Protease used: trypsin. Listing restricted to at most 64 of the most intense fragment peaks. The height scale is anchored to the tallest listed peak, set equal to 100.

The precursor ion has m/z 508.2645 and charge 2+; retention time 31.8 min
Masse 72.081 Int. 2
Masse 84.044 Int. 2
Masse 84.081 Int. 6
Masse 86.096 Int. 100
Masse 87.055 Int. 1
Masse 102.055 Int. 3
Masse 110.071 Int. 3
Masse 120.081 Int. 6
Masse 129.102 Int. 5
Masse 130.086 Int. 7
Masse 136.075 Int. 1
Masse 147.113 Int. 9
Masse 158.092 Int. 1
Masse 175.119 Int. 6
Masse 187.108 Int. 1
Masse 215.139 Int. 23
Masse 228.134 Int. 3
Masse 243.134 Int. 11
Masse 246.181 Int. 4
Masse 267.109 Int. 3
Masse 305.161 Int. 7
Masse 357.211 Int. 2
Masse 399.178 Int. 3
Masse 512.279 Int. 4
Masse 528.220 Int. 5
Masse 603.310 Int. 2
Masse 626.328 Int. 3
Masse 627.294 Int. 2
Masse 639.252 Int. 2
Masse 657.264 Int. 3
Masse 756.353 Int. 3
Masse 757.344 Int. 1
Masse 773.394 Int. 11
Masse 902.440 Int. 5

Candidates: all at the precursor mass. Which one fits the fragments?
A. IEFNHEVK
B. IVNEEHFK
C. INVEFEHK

A, i.e. IEFNHEVK. The matched b and y ions number 7 for A, 2 for B and 4 for C.

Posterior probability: 99%
Annotation: y1 = 147.113 | y2 = 246.181 | y4 = 512.279 | y5 = 626.328 | y6 = 773.394 | y7 = 902.440 | b2 = 243.134 | y1-H2O = 129.102 | y1-NH3 = 130.086 | y3-H2O = 357.211 | a2 = 215.139 | HE internal = 267.109 | FNH internal = 399.178 | EFNH internal = 528.220 | V immonium = 72.081 | E-H2O immonium = 84.044 | K-NH3 immonium = 84.081 | L/I immonium = 86.096 | N immonium = 87.055 | E immonium = 102.055 | H immonium = 110.071 | F immonium = 120.081